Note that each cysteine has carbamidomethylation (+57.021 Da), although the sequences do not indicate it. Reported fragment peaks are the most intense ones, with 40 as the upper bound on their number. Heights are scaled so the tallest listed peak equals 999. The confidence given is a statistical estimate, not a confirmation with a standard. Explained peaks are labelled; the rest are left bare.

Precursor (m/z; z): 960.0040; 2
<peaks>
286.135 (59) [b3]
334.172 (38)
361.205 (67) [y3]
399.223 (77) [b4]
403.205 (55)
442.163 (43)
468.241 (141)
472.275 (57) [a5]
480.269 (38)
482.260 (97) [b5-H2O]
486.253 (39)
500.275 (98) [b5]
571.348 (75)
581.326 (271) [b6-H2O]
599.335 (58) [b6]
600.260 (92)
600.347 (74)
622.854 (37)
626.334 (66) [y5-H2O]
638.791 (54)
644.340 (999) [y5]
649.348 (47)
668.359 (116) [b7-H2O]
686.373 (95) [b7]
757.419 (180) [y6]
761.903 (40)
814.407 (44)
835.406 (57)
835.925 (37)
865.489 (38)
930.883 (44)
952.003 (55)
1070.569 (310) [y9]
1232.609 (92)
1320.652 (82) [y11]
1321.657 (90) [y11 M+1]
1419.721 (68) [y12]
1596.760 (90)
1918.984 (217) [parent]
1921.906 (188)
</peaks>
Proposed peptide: GIDLTVSYGQQLPWDVK (confidence 99%)
Modifications: none
Formula: C88H135N21O27
Error: +5.1 ppm
Explained intensity: 68%
Cleavages seen: 9 of 16
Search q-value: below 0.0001
Observed mass: 1917.993 Da
Stretches of unproven order: G1-D3, G9-Q11, P13-W14, D15-K17

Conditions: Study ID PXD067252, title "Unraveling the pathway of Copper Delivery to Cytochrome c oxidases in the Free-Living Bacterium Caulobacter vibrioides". Sample organism: Caulobacter vibrioides NA1000. The sample: strain: NA1000; material: whole cells. Digest: trypsin. The mass spectrometer used for acquisition was timsTOF Pro.